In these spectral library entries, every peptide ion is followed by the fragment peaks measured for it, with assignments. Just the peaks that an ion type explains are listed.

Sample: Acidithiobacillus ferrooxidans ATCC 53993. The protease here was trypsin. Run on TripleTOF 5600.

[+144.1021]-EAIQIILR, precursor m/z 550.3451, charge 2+
158.094/15 = y1-NH3
175.117/45 = y1
242.148/18 = int IQ
246.157/38 = a1
271.176/19 = y2-NH3
274.150/46 = b1
288.205/17 = y2
313.188/27 = int AIQ
345.189/53 = b2
355.230/17 = int IQI
430.276/27 = a3
458.272/67 = b3
558.336/29 = a4
586.329/87 = b4
642.429/51 = y5
699.404/36 = b5
755.516/38 = y6
812.497/17 = b6
826.549/100 = y7
Confidence: very high, 99%